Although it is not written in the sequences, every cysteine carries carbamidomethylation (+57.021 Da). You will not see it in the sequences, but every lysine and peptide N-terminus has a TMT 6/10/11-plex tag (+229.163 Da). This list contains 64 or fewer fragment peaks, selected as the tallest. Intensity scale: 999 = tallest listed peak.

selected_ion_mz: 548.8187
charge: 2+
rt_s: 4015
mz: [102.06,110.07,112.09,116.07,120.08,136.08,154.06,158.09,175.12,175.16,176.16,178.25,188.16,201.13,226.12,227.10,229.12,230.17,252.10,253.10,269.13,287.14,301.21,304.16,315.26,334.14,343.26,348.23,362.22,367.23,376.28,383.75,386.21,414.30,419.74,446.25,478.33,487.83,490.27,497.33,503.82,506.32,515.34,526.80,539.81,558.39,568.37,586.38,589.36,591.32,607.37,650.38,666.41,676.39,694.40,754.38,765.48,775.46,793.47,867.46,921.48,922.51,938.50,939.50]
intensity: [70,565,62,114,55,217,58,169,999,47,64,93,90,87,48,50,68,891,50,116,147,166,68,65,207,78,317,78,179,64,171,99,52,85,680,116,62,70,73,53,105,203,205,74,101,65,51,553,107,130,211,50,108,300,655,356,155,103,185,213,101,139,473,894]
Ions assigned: y1 +R = 175.12; y2 +E = 304.16; y4 +SV = 490.27; y5 +T = 591.32; y6 +Y = 754.38; b1 +L = 343.26; b2 +Y = 506.32; b3 +T = 607.37; b4 +S = 694.40; b5 +V = 793.47; b6 +E = 922.51; y1-NH3 = 158.09; y2-NH3 = 287.14; y3-NH3 = 386.21; b3-H2O = 589.36; b4-H2O = 676.39; b5-H2O = 775.46; a1 = 315.26; a2 = 478.33; a4 = 666.41; a5 = 765.48; precursor-H2O 2+ = 539.81; imm E = 102.06; imm R-NH3 = 112.09; imm Y = 136.08; tag ion = 230.17
Proposed peptides: {"LYTSVER": 0.99}
Modified residues: only the fixed ones; Chemical formula: C46[13C]4H82N11[15N]O15; Error: +9.2 ppm; Share of listed intensity explained: 50%; Cleavages seen: 6 of 6; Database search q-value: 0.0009; Taxon: Desulfitobacterium hafniense; Neutral mass: 1095.623 Da; Order not fixed by the main ion series: none

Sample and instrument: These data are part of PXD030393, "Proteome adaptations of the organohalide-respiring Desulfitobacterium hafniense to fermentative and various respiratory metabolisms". Taxonomy: Desulfitobacterium hafniense DCB-2. The sample: strain: DCB-2; material: cells; extract: OFF-Gel peptide fraction; fraction: 05. Protease used: trypsin. Measured on Orbitrap Fusion Lumos (HCD).